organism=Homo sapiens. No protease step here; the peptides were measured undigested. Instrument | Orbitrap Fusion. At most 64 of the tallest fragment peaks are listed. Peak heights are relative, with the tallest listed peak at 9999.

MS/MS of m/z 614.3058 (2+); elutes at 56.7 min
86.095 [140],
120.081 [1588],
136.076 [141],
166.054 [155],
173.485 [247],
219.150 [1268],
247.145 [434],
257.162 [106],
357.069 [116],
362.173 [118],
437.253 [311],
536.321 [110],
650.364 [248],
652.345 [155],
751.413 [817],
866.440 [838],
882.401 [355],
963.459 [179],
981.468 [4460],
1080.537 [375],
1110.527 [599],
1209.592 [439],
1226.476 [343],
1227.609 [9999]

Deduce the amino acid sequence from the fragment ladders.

Neutral mass 1226.597 Da (precursor m/z 614.3058, 2+).

y ions read from the C-terminal end; the starting point is water plus a proton (19.018):
y? 437.253: +418.235 = residues left unassigned
y? 536.321: +99.068 = V
y? 650.364: +114.043 = N
y? 751.413: +101.049 = T
y? 866.440: +115.027 = D
y? 981.468: +115.028 = D
y? 1080.537: +99.069 = V
From: last y ion; to: whole peptide (MH+); difference: 147.07 = F

b ladder (N-terminus first), start = proton (1.007):
b2 247.145: +246.138 = a gap that may be F + V (this step gives no order)
b3 362.173: +115.028 = D
b? 1110.527: +748.354 = residues left unassigned
From the last b ion to the whole peptide (MH+, less water): 99.07 = V

Across the two ladders, b 1110.527 to the complement of y 437.253: 319.17 = a gap that may be R + Y (this step gives no order)

Result: FVDDTNV<gap 319.17>V, incomplete where a mass is shown.

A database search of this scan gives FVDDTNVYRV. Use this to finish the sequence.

319.17 = YR (calculated 319.164)
The peptide's calculated mass is 1226.593 Da.

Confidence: secure, 99%
Peak assignments: 120.081: F immonium | 136.076: Y immonium | 219.150: a2 | 247.145: b2 | 257.162: y2-NH3 | 362.173: b3 | 437.253: y3 | 536.321: y4 | 650.364: y5 | 751.413: y6 | 866.440: y7 | 963.459: y8-H2O | 981.468: y8 | 1080.537: y9 | 1110.527: b9 | 1227.609: precursor